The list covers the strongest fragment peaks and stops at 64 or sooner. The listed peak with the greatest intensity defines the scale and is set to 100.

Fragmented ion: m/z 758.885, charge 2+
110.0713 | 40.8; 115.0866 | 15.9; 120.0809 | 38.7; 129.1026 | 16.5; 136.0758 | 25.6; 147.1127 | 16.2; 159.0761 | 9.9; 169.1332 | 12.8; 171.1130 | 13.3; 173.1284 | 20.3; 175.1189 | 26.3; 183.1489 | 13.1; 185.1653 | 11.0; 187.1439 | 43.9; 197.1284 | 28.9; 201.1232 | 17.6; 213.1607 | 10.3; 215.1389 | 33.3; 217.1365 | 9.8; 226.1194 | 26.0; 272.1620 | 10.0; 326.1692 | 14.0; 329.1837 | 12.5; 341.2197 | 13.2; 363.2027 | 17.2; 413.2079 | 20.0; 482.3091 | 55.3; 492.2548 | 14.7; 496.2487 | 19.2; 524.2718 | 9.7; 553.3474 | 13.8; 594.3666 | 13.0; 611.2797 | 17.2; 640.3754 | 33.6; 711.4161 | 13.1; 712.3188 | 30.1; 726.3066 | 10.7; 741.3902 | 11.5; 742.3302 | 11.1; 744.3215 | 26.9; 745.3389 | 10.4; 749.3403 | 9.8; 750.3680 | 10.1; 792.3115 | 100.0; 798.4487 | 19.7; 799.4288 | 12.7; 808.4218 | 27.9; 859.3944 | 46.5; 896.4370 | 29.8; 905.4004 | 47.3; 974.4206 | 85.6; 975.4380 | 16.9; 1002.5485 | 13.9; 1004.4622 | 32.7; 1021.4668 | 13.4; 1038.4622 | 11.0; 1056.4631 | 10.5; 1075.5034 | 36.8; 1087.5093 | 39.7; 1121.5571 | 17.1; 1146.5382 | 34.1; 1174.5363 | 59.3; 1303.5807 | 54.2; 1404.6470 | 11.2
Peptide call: IGTVAAVLPAGGC[+45.9877]GER (near certain, 99%)
Calculated monoisotopic mass: 1515.7538 Da
Bond coverage: 8 of 15
Protein match: D-ribitol-5-phosphate cytidylyltransferase (Crppa, Q5S6T3)
Taxon: Rattus norvegicus
Precursor neutral mass: 1515.755 Da
Stretches of unproven order: I1-G2, P9-E15
Annotated peaks:
mz,ion
171.1130,b2
175.1189,y1
226.1194,int PAG
272.1620,b3
329.1837,int GTVA
341.2197,int VAAV
594.3666,b7-18
750.3680,p-17^2
792.3115,y8
905.4004,y9
1004.4622,y10
1075.5034,y11
1146.5382,y12
Likely also present: LTESLDFTDYASR [z=2] - b2 215.1389, y4 496.2487, y5 611.2797, y7 859.3944, y8 974.4206, y9 1087.5093, y10 1174.5363, y11 1303.5807

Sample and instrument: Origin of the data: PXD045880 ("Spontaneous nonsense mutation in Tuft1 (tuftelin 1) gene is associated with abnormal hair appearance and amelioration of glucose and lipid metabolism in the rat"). Biological source: Rattus norvegicus. Protein cleavage by trypsin. The instrument in this experiment was Orbitrap Exploris 480; ions were fragmented by HCD.